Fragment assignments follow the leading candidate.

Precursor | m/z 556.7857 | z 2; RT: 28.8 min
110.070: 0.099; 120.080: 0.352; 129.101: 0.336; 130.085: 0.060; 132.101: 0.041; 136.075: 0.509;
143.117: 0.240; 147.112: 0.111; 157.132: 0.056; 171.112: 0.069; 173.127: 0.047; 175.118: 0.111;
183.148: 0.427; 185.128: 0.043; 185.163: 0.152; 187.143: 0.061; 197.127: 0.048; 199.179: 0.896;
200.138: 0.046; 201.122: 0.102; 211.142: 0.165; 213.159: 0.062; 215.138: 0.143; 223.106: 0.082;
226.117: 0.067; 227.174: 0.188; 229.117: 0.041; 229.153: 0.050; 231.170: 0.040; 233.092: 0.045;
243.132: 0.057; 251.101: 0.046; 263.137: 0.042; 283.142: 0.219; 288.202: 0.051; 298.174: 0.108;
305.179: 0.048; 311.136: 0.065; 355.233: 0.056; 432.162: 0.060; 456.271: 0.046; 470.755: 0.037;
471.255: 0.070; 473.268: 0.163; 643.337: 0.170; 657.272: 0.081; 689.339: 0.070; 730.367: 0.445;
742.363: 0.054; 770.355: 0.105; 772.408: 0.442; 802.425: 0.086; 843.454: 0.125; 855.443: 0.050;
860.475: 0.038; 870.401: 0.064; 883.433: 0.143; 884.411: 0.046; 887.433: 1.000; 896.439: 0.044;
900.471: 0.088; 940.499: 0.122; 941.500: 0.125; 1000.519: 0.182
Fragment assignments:
y1 +K	147.112
y3 +TG	305.179
y5 +PA	473.268
y7 +TD	689.339
y8 +I	802.425
b2 +FY	311.136
y1-18	129.101
y1-17	130.085
a2	283.142
immonium F	120.080
immonium Y	136.075
Sequence: FYITDPATGK
ID confidence: almost certain
Elemental formula: C52H77N11O16; Mass error: +1.7 ppm; Explained intensity: 22%; Neutral mass: 1111.557 Da

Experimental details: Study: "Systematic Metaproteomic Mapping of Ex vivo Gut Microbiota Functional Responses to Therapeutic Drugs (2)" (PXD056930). The sample: organism: human gut metagenome; material: feces (ex vivo cultured gut microbiota). Protein digestion was performed with trypsin. Peptides were fragmented with HCD and the spectra were recorded on Orbitrap Exploris 480.